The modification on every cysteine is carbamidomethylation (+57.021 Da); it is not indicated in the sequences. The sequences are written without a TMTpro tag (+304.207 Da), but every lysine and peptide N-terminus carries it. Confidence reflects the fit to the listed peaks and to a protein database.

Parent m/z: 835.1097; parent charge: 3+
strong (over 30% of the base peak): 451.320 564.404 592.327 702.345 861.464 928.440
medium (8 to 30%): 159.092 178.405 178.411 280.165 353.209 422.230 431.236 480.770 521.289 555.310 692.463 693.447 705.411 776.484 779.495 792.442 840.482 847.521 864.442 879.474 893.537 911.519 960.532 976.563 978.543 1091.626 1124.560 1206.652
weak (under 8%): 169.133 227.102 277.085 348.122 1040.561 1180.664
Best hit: SEALSSVLDQEEAM[+15.9949]EIK
Conf.: firm, 99%
Modified residues: oxidation on M14; Precursor mass error: +2.1 ppm; Explained intensity: 63%; Bond coverage: 14 of 16; Source protein: TP53-binding protein 1 (TP53BP1, Q12888); Location: 635-651; Taxon: Homo sapiens; Measured neutral mass: 2502.307 Da
Ions assigned: 277.09 [int(M[+15.9949]E)] | 348.12 [int(EAM[+15.9949])] | 451.32 [y1] | 521.29 [b2] | 564.40 [y2] | 592.33 [b3] | 693.45 [y3] | 705.41 [b4] | 776.48 [y4-CH4SO] | 792.44 [b5] | 840.48 [y4] | 847.52 [y5-CH4SO] | 861.46 [b6-H2O] | 879.47 [b6] | 911.52 [y5] | 960.53 [b7-H2O] | 976.56 [y6-CH4SO] | 978.54 [b7] | 1040.56 [y6] | 1091.63 [b8] | 1206.65 [b9]

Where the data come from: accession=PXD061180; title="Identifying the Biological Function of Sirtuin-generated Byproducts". The sample comes from Homo sapiens. Sample details: strain: HCT116; material: cell lysate; extract: soluble fraction after 48-58 °C heat gradient; multiplexed treatments: water control, O-acetyl-ADP-ribose, ADP-ribose, nicotinamide, NAD, AMP (1 mM each). Protein digestion was performed with trypsin. Fragment spectra were generated by HCD and measured on Orbitrap Fusion Lumos.